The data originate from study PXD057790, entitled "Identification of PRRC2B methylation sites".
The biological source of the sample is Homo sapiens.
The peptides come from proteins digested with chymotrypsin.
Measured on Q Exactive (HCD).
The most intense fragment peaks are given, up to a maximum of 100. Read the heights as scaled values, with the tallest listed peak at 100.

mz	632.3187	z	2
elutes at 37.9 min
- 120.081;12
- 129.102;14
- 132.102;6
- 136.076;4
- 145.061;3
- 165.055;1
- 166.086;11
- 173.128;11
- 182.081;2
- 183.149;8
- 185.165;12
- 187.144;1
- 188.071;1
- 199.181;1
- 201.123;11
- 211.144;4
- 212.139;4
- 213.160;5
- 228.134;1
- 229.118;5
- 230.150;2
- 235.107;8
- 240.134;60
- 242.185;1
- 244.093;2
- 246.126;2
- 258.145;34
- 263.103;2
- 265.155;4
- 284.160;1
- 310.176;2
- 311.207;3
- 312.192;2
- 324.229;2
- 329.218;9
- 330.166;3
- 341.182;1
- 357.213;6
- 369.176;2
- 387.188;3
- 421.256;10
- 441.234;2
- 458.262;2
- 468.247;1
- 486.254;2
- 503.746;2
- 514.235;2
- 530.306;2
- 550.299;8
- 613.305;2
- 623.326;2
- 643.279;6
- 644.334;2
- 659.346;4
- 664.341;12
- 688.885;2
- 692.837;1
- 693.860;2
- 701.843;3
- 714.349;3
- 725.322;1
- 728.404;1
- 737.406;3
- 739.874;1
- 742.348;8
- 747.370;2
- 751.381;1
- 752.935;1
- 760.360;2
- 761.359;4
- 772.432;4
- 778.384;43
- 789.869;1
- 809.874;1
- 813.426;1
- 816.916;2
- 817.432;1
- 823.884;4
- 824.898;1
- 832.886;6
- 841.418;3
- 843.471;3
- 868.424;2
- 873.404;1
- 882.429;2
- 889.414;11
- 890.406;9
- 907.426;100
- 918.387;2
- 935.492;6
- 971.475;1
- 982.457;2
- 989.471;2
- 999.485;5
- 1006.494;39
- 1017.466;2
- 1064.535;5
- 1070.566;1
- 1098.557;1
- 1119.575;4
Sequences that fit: {"GSLVENNERVF": "99%"}
Modified residues: none
Formula: C54H86N16O19
Calculated mass: 1262.6255 Da
Mass error: -2.1 ppm
Intensity explained: 72%
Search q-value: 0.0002
Measured neutral mass: 1262.623 Da
Stretches of unproven order: G1-S2
What each peak is:
y_1: 166.086
y_2: 265.155
y_3: 421.256
y_4: 550.299
y_5: 664.341
y_6: 778.384
y_7: 907.426
y_8: 1006.494
y_8^2+: 503.746
y_9: 1119.575
b_2: 145.061
b_3: 258.145
b_4: 357.213
b_5: 486.254
b_7: 714.349
b_9: 999.485
b_10: 1098.557
y_6-NH3: 761.359
y_7-H2O: 889.414
y_7-NH3: 890.406
y_8-NH3: 989.471
b_3-H2O: 240.134
b_5-H2O: 468.247
b_9-NH3: 982.457
a_3: 230.150
a_4: 329.218
a_5: 458.262
internal-SL-CO: 173.128
internal-LV-CO: 185.165
internal-SL: 201.123
internal-LV: 213.160
internal-VE: 229.118
internal-EN: 244.093
internal-NNER: 514.235
immonium F: 120.081